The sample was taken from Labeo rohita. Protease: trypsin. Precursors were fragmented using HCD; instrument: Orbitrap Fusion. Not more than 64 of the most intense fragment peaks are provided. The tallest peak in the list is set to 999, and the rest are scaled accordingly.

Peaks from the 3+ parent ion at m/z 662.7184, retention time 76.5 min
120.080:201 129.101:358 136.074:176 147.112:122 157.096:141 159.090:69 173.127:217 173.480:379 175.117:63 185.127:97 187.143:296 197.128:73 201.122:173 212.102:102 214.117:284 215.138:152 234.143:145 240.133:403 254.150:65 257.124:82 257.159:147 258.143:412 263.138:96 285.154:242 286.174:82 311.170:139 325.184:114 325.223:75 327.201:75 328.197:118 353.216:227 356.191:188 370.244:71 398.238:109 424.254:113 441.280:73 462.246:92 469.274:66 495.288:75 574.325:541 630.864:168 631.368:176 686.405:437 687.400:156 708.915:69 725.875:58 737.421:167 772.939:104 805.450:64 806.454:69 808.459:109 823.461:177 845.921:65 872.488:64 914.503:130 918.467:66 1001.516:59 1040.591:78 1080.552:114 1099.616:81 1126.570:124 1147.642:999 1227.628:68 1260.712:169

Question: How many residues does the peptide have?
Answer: Residues: 20.

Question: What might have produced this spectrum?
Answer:
- GVTIAAGGVLPNIHPELLSK	0.99

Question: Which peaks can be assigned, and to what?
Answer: y_1 (147.112), y_2 (234.143), y_6 (686.405), y_7 (823.461), y_10 (1147.642), y_10^2+ (574.325), y_11 (1260.712), y_11^2+ (630.864), y_13^2+ (708.915), y_14^2+ (737.421), y_15^2+ (772.939), y_16^2+ (808.459), b_2 (157.096), b_3 (258.143), y_5-H2O^2+ (286.174), y_7-H2O (805.450), b_3-H2O (240.133), b_4-H2O (353.216), b_5-H2O (424.254), b_6-H2O (495.288), a_2 (129.101), internal VT-CO (173.127), internal IA (185.127), internal TI-CO (187.143), internal TI-H2O (197.128), internal VT (201.122), internal PN (212.102), internal GGV (214.117), internal TI (215.138), internal AAGG (257.124), internal AGGV (285.154), internal LPN (325.184), internal GGVL (327.201), internal PNIH (462.246), y_11^2+ isotope (631.368)

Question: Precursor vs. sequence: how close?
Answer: We calculate m/z 662.7176, so the error is +1.2 ppm.

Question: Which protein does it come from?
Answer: Core histone macro-isoform X1 (ROHU_019122, A0A498N6R8), residues 97 to 116; number of other genes with the same peptide: 1.

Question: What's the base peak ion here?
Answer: At m/z 1147.642: y_10, corresponding to the last 10 residues (PNIHPELLSK), charge 1+.